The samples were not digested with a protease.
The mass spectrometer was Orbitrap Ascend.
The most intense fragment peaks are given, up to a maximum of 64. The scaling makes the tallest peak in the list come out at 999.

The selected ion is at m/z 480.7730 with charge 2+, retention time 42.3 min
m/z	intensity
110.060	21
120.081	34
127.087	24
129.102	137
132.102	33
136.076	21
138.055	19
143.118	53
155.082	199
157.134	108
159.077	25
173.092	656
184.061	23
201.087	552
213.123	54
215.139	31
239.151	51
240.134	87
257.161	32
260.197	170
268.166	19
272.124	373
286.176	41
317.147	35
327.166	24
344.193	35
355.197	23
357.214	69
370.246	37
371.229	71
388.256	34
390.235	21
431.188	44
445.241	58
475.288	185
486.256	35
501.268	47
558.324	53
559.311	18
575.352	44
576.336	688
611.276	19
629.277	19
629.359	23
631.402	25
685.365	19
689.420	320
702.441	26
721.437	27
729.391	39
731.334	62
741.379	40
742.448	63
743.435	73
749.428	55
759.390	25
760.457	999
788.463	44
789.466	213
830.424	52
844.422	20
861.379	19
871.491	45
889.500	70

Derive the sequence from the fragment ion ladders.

For the precursor at m/z 480.7730 in charge state 2+, the neutral mass is 959.531 Da.

Here is the y series, read from the C-terminus and starting from water plus a proton (19.018):
y1 132.102: +113.084 = L/I
y2 260.197: +128.095 = K
y3 388.256: +128.059 = Q
y4 475.288: +87.032 = S
y5 576.336: +101.048 = T
y6 689.420: +113.084 = L/I
y7 760.457: +71.037 = A
y8 889.500: +129.043 = E
Remainder from the last y ion to MH+: 71.04 = A

Starting from a proton (1.007), the b series reads from the N-terminus:
b2 201.087: +200.080 = maybe A + E, or C + P; order not shown
b3 272.124: +71.037 = A
b5 486.256: +214.132 = maybe L/I + T; order not shown

Spectrum assigned to AEAITSQKL (calc. 959.529 Da). Note that the steps do not separate L from I.

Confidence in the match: very strong, 99%
Interpreted peaks: 132.102 y1, 260.197 y2, 388.256 y3, 475.288 y4, 576.336 y5, 689.420 y6, 760.457 y7, 889.500 y8, 201.087 b2, 272.124 b3, 486.256 b5, 370.246 y3-H2O, 371.229 y3-NH3, 558.324 y5-H2O, 559.311 y5-NH3, 742.448 y7-H2O, 743.435 y7-NH3, 871.491 y8-H2O, 173.092 a2, 215.139 internal IT, 257.161 internal QK, 268.166 internal AIT-H2O, 286.176 internal AIT, 317.147 internal TSQ, 344.193 internal SQK, 445.241 internal TSQK